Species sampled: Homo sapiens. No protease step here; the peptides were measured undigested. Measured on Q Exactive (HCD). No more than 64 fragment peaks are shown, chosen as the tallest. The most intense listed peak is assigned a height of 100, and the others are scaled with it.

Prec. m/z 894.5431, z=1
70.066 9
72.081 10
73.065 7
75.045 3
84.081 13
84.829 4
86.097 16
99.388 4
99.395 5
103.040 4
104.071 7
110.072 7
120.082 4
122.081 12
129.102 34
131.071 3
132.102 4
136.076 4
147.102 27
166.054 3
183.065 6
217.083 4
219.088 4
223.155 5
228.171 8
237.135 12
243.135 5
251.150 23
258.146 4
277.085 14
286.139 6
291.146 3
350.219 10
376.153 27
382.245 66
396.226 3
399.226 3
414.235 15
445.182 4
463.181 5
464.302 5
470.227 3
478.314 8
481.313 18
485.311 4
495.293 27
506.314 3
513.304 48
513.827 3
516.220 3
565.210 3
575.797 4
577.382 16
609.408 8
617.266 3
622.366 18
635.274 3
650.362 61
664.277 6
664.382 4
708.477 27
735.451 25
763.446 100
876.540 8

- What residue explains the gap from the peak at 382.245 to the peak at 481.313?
  It works out to 99.068, which fits valine (V) (residue mass 99.068).

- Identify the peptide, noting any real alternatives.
  ADVKVHIL, 99%

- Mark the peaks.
  763.446 b7, 382.245 y3, 650.362 b6, 513.304 b5, 708.477 y6, 495.293 b5-H2O, 735.451 a7, 251.150 int HI, 481.313 y4, 622.366 a6, 86.097 imm L/I, 414.235 b4, 84.081 imm K-NH3, 237.135 int VH, 350.219 int VHI, 72.081 imm V, 228.171 int VK, 478.314 int KVHI, 609.408 y5, 110.072 imm H, 286.139 b3, 223.155 int HI-CO, 464.302 int VKVH, 485.311 a5, 132.102 y1, 258.146 a3, 396.226 b4-H2O

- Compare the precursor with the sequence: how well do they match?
  The error is +2.7 ppm, given a calculated m/z of 894.5407.

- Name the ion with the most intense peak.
  Peak m/z 763.446 -> b7: the first 7 residues (ADVKVHI), charge 1+.

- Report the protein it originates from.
  RNA-binding protein PNO1 (PNO1, Q9NRX1), residues 205 to 212.

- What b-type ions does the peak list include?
  b3, b4, b5, b6 and b7.